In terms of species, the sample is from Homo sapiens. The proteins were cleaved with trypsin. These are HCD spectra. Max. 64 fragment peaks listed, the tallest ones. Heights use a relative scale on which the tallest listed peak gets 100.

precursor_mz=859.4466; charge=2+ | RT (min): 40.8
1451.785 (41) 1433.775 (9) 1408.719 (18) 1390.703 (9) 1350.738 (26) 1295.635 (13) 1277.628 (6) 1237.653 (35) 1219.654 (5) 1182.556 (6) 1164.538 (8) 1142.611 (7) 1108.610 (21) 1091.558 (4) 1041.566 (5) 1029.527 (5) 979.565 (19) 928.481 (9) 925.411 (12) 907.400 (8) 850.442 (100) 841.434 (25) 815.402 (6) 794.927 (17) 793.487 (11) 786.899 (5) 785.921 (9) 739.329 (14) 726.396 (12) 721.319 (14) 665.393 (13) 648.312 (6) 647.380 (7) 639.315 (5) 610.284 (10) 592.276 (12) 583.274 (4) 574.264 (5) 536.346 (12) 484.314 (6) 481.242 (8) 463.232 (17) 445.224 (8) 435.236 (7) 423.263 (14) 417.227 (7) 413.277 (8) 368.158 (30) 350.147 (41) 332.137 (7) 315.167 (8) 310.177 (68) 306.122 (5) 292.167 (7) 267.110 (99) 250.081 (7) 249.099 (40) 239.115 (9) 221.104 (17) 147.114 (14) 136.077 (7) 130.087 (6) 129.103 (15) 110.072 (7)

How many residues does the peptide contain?
It has 13 residues.

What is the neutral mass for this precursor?
Taking the proton mass 1.00728 off the m/z and then multiplying by 2 gives 1716.879 Da.

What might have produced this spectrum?
EHTIEEWKELIYK
Assignment confidence: secure
Also possible: n/a

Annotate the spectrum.
850.44 p-H2O++, 267.11 b2, 310.18 y2, 350.15 b3-H2O, 1451.79 y11, 249.10 b2-H2O, 1237.65 y9, 368.16 b3, 1350.74 y10, 1108.61 y8, 979.57 y7, 1408.72 b11, 794.93 y12++, 463.23 b4-H2O, 129.10 y1-H2O, 739.33 b6, 721.32 b6-H2O, 423.26 y3, 147.11 y1, 1295.64 b10, 665.39 y5, 925.41 b7, 536.35 y4, 592.28 b5-H2O, 726.40 y11++, 793.49 y6, 610.28 b5, 239.12 a2, 1433.78 y11-H2O, 1390.70 b11-H2O, 785.92 y12-H2O++, 907.40 b7-H2O, 481.24 b4, 1164.54 b9-H2O, 110.07 immonium H, 292.17 y2-H2O, 136.08 immonium Y, 647.38 y5-H2O, 130.09 y1-NH3, 1182.56 b9, 484.31 internal-KELI, 1277.63 b10-H2O, 639.32 b10-H2O++

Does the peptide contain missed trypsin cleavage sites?
1, C-terminal to K8.

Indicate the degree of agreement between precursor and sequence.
+3.7 ppm, based on a calculated m/z of 859.4434.